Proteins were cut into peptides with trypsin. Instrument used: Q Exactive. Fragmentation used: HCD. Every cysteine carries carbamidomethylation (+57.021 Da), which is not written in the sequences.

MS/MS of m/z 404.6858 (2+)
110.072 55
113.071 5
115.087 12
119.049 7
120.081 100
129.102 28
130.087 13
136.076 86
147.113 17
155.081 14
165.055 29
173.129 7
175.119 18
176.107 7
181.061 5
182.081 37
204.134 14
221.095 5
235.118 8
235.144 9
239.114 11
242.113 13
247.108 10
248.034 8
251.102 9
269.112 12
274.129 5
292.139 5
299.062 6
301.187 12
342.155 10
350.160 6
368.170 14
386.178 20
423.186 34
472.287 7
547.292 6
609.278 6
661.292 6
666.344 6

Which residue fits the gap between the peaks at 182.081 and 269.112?
It works out to 87.031, which fits serine (S) (residue mass 87.032).

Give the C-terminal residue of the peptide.
Y, tyrosine.

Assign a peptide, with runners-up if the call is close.
FTHPGSY [high]

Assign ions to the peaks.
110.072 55 imm. H
113.071 5 ?
115.087 12 ?
119.049 7 ?
120.081 100 imm. F
129.102 28 ?
130.087 13 ?
136.076 86 imm. Y
147.113 17 ?
155.081 14 internal PG
165.055 29 ?
173.129 7 ?
175.119 18 ?
176.107 7 ?
181.061 5 ?
182.081 37 y1
204.134 14 ?
221.095 5 ?
235.118 8 internal HP
235.144 9 ?
239.114 11 internal TH
242.113 13 internal PGS
247.108 10 ?
248.034 8 ?
251.102 9 y2-H2O
269.112 12 y2
274.129 5 ?
292.139 5 internal HPG
299.062 6 ?
301.187 12 ?
342.155 10 ?
350.160 6 ?
368.170 14 b3-H2O
386.178 20 b3
423.186 34 y4
472.287 7 ?
547.292 6 ?
609.278 6 b6-H2O
661.292 6 y6
666.344 6 ?

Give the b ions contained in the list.
b3.

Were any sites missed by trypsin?
No missed sites.

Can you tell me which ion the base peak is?
The peak at m/z 120.081 belongs to imm. F, i.e. the immonium ion of phenylalanine.